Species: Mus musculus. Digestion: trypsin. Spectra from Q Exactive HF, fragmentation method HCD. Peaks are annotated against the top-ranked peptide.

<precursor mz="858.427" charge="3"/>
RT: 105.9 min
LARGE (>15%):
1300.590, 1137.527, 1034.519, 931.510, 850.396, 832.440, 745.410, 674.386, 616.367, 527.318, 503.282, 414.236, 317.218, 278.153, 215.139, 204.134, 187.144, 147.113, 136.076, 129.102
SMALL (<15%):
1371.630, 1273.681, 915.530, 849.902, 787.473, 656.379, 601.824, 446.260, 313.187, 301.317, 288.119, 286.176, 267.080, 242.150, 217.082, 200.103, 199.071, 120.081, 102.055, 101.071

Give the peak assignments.
* 147.113 = y1
* 204.134 = y2
* 317.218 = y3
* 446.260 = y4
* 503.282 = y5
* 616.367 = y6
* 745.410 = y7
* 832.440 = y8
* 931.510 = y9
* 1034.519 = y10
* 1137.527 = y11
* 1300.590 = y12
* 1371.630 = y13
* 215.139 = b2
* 286.176 = b3
* 414.236 = b4
* 527.318 = b5
* 674.386 = b6
* 787.473 = b7
* 915.530 = b8
* 1273.681 = b12
* 129.102 = y1-H2O
* 656.379 = b6-H2O
* 187.144 = a2
* 199.071 = int. SE-H2O
* 200.103 = int. AQ
* 217.082 = int. SE
* 242.150 = int. QL
* 267.080 = int. YC
* 288.119 = int. SEA
* 313.187 = int. LAQ
* 101.071 = Q immonium
* 102.055 = E immonium
* 120.081 = F immonium
* 136.076 = Y immonium

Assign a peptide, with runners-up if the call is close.
* TLAQLFLQSEAAYCCVSELGELGK: 99%

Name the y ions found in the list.
y1, y2, y3, y4, y5, y6, y7, y8, y9, y10, y11, y12 and y13.

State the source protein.
V-type proton ATPase 116 kDa subunit a 1 (Atp6v0a1, Q9Z1G4), residues 11 to 34.

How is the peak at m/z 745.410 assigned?
m/z 745.410: y7, the last 7 residues (ELGELGK), charge 1+.

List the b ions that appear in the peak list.
b2, b3, b4, b5, b6, b7, b8 and b12.